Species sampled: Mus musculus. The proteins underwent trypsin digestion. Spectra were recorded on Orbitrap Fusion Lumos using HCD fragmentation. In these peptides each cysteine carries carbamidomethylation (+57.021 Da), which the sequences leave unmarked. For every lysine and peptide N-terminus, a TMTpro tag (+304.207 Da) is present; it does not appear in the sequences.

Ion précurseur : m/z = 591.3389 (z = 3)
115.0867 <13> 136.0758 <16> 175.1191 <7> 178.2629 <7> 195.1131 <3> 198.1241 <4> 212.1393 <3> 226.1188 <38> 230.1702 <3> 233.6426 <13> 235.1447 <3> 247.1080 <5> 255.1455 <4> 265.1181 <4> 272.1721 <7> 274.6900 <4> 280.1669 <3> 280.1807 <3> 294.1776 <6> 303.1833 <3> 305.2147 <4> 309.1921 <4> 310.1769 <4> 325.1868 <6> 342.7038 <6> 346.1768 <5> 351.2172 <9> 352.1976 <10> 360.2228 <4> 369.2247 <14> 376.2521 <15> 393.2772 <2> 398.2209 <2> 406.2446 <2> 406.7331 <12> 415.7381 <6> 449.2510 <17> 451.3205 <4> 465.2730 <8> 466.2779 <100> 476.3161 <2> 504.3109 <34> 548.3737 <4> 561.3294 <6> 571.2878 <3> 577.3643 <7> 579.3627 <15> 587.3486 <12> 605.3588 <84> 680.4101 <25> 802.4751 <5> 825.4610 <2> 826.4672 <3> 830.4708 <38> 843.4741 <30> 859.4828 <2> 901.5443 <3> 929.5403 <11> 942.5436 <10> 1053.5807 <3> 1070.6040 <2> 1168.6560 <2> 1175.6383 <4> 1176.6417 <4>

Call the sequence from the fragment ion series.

For precursor m/z 591.3389 and charge 3+: neutral mass 1770.995 Da.

y series, C-terminal residue first, counted from water plus a proton (19.018):
y1 175.1191: +156.1013 = R
y2 272.1721: +97.0530 = P
y3 369.2247: +97.0526 = P
y4 466.2779: +97.0532 = P
y5 579.3627: +113.0848 = L/I
y6 680.4101: +101.0474 = T
y7 843.4741: +163.0640 = Y
y8 942.5436: +99.0695 = V
y9 1070.6040: +128.0604 = Q
Last y ion to whole peptide (MH+): 701.40 = a stretch that the mass alone does not identify

The b ladder begins at 1.007 (a proton) and is read from the N-terminus:
b1 376.2521: +375.2448 = A with the terminal +304.21
b2 504.3109: +128.0588 = Q
b3 605.3588: +101.0479 = T
b5 830.4708: +225.1120 = perhaps P + Q (order unknown)
b6 929.5403: +99.0695 = V

From b 605.3588, y 1070.6040 and the neutral mass: 97.05 = P

The matched peptide is AQTPQVYTIPPPR, calculated mass 1770.995 Da. Note that the steps do not separate L from I.

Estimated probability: 0.99
Matched peaks:
136.0758: imm Y
175.1191: y1
195.1131: internal-PP
198.1241: internal-PQ-CO
226.1188: internal-PQ
233.6426: y4^2
247.1080: internal-YT-H2O
255.1455: y2-NH3
265.1181: internal-YT
272.1721: y2
305.2147: intact tag
325.1868: internal-PQV
351.2172: y3-H2O
352.1976: y3-NH3
369.2247: y3
376.2521: b1
449.2510: y4-NH3
466.2779: y4
476.3161: a2
504.3109: b2
577.3643: a3
579.3627: y5
587.3486: b3-H2O
605.3588: b3
680.4101: y6
802.4751: a5
825.4610: y7-H2O
830.4708: b5
843.4741: y7
901.5443: a6
929.5403: b6
942.5436: y8
1053.5807: y9-NH3
1070.6040: y9
1175.6383: b8-H2O
1176.6417: b8-H2O isotope